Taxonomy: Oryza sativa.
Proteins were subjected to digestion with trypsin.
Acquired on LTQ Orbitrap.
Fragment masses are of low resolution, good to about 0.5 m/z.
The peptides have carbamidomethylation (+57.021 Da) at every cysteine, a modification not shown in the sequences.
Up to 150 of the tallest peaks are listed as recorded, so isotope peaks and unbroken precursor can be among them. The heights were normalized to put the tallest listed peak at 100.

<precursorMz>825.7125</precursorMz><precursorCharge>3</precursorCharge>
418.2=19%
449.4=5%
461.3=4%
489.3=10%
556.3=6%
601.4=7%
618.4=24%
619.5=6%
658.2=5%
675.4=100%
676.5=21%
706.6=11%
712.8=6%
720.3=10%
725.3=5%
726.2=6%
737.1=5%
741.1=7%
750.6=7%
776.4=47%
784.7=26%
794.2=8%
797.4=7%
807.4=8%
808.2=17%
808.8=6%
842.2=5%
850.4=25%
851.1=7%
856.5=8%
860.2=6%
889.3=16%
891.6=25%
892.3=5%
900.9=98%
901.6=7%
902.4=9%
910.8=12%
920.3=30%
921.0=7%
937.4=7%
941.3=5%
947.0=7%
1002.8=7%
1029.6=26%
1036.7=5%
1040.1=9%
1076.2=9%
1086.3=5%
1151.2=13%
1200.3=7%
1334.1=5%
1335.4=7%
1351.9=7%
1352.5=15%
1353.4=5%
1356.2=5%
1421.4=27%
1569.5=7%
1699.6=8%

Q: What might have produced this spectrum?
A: ETIQECVSEYISFITGEANER, firm, 99%

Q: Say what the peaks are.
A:
- y6, 675.4
- b15^2+, 900.9
- y7, 776.4
- b16-H2O^2+, 920.3
- b13-H2O^2+, 784.7
- b18^2+, 1029.6
- b14^2+, 850.4
- y5, 618.4
- y6 isotope, 676.5
- y3, 418.2
- y14^2+, 808.2
- y8, 889.3
- b11, 1352.5
- b20^2+, 1151.2
- y4, 489.3
- b12^2+, 720.3
- b9, 1076.2
- b13^2+, 794.2
- b14, 1699.6
- y17^2+, 1002.8
- y5 isotope, 619.5
- b7, 860.2
- b11 isotope, 1353.4
- y6-NH3, 658.2

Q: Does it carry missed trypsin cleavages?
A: None.